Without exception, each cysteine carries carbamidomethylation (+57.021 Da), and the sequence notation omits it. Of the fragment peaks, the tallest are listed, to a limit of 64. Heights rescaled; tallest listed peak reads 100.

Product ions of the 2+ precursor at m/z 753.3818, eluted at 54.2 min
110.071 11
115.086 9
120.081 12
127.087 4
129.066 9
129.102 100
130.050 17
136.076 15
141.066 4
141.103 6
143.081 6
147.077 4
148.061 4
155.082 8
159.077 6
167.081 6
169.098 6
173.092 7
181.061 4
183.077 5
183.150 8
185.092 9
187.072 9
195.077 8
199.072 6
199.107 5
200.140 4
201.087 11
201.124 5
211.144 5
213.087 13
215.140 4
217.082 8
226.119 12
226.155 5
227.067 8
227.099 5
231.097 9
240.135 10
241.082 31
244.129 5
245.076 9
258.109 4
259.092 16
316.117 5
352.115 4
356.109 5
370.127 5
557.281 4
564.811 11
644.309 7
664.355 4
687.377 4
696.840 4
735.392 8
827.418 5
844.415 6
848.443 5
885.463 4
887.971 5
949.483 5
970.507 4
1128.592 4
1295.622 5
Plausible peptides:
* LPSMQGDLKTTDLS | 0.45
* LPSMQGDLKTTDIS | 0.45
These differ only by I and L, which have the same mass.
Precursor neutral mass: 1504.749 Da
Interpreted peaks under the best match:
183.150 → a2
201.124 → y2-H2O
211.144 → b2
557.281 → b5
644.309 → b12++
664.355 → y6
696.840 → y13++
949.483 → y9
970.507 → b9
1295.622 → y12

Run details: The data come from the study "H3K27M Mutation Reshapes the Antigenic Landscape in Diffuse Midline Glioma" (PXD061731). Origin (species): Homo sapiens. Experimental condition: strain: BT245; material: cells; genotype: H3K27M knockout (mutant H3F3A allele disrupted); health: diffuse midline glioma, H3K27-altered; treatment: untreated; medium: tumour stem medium; extract: HLA class I immunoprecipitation (W6/32). Protease: none. Instrument and fragmentation method: Orbitrap Exploris 480, HCD.